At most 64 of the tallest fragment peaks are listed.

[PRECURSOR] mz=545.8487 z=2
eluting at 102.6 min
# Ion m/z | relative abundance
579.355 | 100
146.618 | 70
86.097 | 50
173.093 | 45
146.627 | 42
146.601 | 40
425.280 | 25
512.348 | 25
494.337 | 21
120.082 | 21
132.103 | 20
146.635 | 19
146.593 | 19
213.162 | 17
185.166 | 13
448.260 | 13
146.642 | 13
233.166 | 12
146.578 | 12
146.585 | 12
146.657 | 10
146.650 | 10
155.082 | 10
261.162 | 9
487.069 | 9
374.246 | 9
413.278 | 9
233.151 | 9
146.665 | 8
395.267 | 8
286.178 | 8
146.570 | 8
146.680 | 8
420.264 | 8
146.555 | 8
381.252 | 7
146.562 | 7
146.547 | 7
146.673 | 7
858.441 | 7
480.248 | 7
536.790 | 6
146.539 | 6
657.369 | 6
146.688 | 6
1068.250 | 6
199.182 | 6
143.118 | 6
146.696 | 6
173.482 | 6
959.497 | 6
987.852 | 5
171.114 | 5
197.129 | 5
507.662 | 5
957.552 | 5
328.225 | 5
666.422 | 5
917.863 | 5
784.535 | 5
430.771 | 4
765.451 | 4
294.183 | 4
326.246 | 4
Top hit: VLLSVPGPPVL
Est. probability: 99%
Modified residues: none | Error: +2.8 ppm | Bonds covered: 7 of 10 | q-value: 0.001 | Precursor neutral mass: 1089.683 Da | Residues whose order the peaks leave open: V1-L2, P6-G7, P9-V10
Ions assigned:
immonium L/I 86.10
y1 132.10
a2 185.17
b2 213.16
internal-PPV 294.18
b3 326.25
y3 328.23
b4-H2O 395.27
b4 413.28
y4 425.28
internal-PGPPV 448.26
b5-H2O 494.34
b5 512.35
y6 579.36
b7 666.42
y8 765.45

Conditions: Source species: Homo sapiens. Experimental condition: run type: fraction series; strain: SK-N-MC expressing HLA-A*02:01; material: cells; health: Ewing sarcoma; treatment: untreated; extract: HLA class I peptides (bb7.2 immunoprecipitation); fraction: 3. Digestion: none; peptides measured without protease treatment. The mass spectrometer used for acquisition was Orbitrap Fusion.